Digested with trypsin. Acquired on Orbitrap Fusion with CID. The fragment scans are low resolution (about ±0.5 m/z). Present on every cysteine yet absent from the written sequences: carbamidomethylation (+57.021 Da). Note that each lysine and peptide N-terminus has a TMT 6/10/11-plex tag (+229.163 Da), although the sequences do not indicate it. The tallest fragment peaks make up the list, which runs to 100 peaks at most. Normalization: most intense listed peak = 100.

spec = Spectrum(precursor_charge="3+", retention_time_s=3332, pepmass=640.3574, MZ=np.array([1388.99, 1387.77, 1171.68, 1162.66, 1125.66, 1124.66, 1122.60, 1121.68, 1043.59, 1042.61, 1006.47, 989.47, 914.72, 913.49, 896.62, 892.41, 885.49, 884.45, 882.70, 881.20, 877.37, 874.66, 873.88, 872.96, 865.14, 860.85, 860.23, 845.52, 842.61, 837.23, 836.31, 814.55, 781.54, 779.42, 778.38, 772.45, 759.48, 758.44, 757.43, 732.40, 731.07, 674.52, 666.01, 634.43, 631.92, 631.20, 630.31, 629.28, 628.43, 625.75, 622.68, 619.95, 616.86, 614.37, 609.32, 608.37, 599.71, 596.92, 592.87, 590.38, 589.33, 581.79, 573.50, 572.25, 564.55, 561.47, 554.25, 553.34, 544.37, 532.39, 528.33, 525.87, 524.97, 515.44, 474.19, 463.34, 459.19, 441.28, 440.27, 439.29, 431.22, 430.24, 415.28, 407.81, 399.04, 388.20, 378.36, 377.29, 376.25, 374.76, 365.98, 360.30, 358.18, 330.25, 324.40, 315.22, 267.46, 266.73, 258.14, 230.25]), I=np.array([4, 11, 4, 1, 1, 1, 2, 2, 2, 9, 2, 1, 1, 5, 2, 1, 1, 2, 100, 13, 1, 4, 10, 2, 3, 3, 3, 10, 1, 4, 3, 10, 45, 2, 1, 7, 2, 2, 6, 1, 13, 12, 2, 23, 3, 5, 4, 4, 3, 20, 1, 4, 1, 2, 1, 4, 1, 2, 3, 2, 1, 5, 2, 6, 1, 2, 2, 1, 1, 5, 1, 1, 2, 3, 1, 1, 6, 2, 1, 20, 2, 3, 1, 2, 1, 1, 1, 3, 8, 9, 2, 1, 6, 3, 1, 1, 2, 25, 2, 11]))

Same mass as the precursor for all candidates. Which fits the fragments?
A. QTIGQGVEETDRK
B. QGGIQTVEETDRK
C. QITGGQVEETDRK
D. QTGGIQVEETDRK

A

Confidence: 99%
Identified fragments: 376.25 -> y_1 | 532.39 -> y_2 | 266.73 -> y_2²⁺ | 374.76 -> y_4²⁺ | 439.29 -> y_5²⁺ | 581.79 -> y_8²⁺ | 674.52 -> y_10²⁺ | 731.07 -> y_11²⁺ | 781.54 -> y_12²⁺ | 358.18 -> b_1 | 459.19 -> b_2 | 230.25 -> b_2²⁺ | 572.25 -> b_3 | 629.28 -> b_4 | 757.43 -> b_5 | 814.55 -> b_6 | 407.81 -> b_6²⁺ | 913.49 -> b_7 | 1042.61 -> b_8 | 1171.68 -> b_9 | 1387.77 -> b_11 | 554.25 -> b_3-H2O | 330.25 -> a_1 | 634.43 -> prec-H2O³⁺ | 377.29 -> y_1+i | 758.44 -> b_5+i | 1043.59 -> b_8+i